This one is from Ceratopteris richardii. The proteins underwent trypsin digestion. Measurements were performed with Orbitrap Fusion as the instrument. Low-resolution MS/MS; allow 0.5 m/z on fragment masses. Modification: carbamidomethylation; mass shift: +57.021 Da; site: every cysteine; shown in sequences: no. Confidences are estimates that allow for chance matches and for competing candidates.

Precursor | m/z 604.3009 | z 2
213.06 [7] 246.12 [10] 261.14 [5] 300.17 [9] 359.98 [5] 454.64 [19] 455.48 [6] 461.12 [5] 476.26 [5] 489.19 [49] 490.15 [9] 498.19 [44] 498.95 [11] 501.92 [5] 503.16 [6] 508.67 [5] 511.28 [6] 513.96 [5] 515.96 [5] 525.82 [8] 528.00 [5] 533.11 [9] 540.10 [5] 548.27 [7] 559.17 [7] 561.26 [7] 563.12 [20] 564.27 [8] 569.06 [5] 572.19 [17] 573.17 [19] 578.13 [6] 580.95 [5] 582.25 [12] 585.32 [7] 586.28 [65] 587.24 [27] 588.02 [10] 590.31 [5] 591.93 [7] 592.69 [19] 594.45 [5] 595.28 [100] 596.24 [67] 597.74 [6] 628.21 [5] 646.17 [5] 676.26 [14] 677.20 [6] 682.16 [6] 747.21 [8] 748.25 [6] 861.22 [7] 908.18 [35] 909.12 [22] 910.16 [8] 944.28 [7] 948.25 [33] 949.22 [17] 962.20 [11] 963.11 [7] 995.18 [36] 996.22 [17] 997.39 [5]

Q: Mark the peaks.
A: b2 (213.06) | y2 (246.12) | b3 (300.17) | y8²⁺ (454.64) | y9-H2O²⁺ (489.19) | y9²⁺ (498.19) | y5 (561.26) | precursor-H2O²⁺ (595.28) | y8 (908.18) | y8 13C (909.12) | b9-H2O (944.28) | b9 (962.20) | b9 13C (963.11) | y9 (995.18) | y9 13C (996.22)

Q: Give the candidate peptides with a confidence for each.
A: VLSPYSAEDAR (95%)

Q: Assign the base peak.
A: The ion precursor-H2O²⁺ accounts for m/z 595.28: the whole peptide after loss of water.